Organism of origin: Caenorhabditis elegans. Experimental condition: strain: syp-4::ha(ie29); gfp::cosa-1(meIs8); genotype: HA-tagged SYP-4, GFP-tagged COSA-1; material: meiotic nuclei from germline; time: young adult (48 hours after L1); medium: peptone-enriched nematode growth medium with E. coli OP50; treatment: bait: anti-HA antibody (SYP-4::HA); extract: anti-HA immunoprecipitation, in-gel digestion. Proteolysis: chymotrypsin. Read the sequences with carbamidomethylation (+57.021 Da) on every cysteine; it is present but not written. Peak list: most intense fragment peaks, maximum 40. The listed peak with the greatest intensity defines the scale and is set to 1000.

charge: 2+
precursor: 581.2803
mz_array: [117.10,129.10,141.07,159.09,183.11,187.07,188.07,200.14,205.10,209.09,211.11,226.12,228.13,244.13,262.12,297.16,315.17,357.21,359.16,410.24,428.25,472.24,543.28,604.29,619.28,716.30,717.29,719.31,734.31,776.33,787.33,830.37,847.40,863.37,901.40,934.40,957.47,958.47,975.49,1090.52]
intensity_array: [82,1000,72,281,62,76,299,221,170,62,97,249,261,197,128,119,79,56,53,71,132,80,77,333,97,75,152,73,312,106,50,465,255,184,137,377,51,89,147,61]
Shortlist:
1) ADKIDKDNGW | 99%
Mods: none
Share of listed intensity explained: 40%
Backbone bonds with an ion: 7 of 9
Species: Caenorhabditis elegans
Order not shown by the fragments: K6-N8
Ions assigned: y_1 +W = 205.10, y_2 +G = 262.12, y_5 +KDN = 619.28, y_6 +D = 734.31, y_7 +I = 847.40, y_8 +K = 975.49, y_9 +D = 1090.52, b_2 +AD = 187.07, b_3 +K = 315.17, b_4 +I = 428.25, b_5 +D = 543.28, b_9 = 957.47, y_6-18 = 716.30, y_6-17 = 717.29, y_7-17 = 830.37, y_8-17 = 958.47, b_3-18 = 297.16, b_4-18 = 410.24, internal DKI = 357.21, internal DKD = 359.16, internal DKID = 472.24